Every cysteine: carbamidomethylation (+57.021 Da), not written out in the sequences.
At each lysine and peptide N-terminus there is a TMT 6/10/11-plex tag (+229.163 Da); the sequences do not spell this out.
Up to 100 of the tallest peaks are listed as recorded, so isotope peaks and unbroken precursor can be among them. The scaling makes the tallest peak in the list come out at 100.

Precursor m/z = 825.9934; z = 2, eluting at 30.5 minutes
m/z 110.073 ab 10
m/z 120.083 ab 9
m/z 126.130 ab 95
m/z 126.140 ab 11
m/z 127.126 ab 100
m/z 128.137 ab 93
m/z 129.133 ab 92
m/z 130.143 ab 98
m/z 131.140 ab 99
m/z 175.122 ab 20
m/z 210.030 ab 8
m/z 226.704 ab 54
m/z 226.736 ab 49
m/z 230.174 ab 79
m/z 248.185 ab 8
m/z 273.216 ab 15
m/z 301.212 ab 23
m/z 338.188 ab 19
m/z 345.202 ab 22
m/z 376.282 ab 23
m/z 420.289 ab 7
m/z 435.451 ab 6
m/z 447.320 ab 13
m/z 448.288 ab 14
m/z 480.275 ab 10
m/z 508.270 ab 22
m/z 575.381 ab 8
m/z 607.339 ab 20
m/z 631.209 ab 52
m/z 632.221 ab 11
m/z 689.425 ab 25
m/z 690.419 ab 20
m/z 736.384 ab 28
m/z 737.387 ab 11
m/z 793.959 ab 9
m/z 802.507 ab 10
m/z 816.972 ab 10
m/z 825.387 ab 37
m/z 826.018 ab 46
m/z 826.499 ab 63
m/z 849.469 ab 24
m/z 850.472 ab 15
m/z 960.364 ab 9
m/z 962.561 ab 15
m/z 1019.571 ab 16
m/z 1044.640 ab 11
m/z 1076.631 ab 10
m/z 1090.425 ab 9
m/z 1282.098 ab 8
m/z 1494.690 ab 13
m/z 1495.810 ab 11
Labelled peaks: y1+ (376.282), y2+ (447.320), y3+ (575.381), y4+ (689.425), y5+ (802.507), y7+ (1044.640), b1+ (345.202), b2+ (508.270), b3+ (607.339), b4+ (736.384), b5+ (849.469), b6+ (962.561), a2+ (480.275), whole tag (230.174), reporter ion (126.130), reporter ion (127.126), reporter ion (128.137), reporter ion (129.133), reporter ion (130.143), reporter ion (131.140), y4+ isotope (690.419), b4+ isotope (737.387), b5+ isotope (850.472)
Rank 1: DYVELINQAK (0.99)
Chemical formula: C69[13C]8H125N15[15N]2O22; Calculated monoisotopic mass: 1649.9394 Da; Error: +19.9 ppm; Matched intensity: 63%; Bond coverage: 9 of 9; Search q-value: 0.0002; Observed mass: 1649.972 Da

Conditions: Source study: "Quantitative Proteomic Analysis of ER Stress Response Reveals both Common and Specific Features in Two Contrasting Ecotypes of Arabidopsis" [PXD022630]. organism=Arabidopsis thaliana. Sample details: material: whole seedlings. Enzymatic digestion was performed using trypsin. MS instrument: Q Exactive | fragmentation: HCD.